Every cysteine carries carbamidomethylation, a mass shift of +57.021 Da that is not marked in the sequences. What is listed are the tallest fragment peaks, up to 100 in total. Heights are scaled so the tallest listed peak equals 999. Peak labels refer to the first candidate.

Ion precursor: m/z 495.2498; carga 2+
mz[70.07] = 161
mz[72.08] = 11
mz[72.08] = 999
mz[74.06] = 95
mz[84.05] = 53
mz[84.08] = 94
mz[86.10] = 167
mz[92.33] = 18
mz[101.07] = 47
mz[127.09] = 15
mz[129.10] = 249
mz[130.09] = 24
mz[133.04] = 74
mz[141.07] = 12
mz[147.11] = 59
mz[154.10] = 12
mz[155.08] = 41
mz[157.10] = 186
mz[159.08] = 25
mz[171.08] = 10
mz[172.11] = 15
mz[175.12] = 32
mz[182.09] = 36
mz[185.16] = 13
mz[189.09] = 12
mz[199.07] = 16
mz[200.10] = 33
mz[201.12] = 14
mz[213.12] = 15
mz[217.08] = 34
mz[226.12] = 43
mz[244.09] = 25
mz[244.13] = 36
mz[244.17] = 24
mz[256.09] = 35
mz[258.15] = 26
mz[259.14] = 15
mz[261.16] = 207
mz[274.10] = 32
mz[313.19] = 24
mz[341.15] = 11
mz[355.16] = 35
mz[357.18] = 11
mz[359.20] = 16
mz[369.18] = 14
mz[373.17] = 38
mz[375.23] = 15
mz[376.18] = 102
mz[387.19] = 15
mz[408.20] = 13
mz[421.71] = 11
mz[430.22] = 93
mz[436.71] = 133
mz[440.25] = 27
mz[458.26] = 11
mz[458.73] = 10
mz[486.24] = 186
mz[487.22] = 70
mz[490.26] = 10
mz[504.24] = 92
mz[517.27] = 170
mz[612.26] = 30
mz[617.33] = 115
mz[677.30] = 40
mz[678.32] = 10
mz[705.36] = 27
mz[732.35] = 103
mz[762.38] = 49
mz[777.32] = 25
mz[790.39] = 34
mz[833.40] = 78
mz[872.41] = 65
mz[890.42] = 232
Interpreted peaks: immonium V (72.08); immonium T (74.06); immonium Q-NH3 (84.05); immonium K-NH3 (84.08); immonium L/I (86.10); immonium Q (101.07); a2 (129.10); y1-NH3 (130.09); GT-H2O internal (141.07); y1 (147.11); b2 (157.10); GT internal (159.08); TD-CO internal (189.09); TD-H2O internal (199.07); TD internal (217.08); QD internal (244.09); y2-NH3 (244.13); GTD-H2O internal (256.09); b3 (258.15); y2 (261.16); GTD internal (274.10); b4-H2O (355.16); DIQ internal (357.18); b4 (373.17); y3 (376.18); GTDI internal (387.19); y7-H2O^2 (408.20); y8-H2O^2 (436.71); precursor-H2O^2 (486.24); y4-NH3 (487.22); y4 (504.24); y5 (617.33); y6 (732.35); y7 (833.40); y8-H2O (872.41); y8 (890.42)
Best hit: VGTDIQDNK (99%)
Modifications: none
Molecular formula: C40H68N12O17
Calculated mass: 988.4825 Da
Explained intensity: 75%
Cleavages seen: 8 of 8
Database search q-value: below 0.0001
Protein match: Farnesyl pyrophosphate synthase (Fdps, Q920E5)
Protein positions: 258-266

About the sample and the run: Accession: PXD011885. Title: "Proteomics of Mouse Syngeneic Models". Source species: Mus musculus. Sample details: strain: RENCA; tumor type: renal cancer; extract: membrane-enriched fraction. Digestion was done with trypsin. MS/MS on Q Exactive, fragmentation by HCD.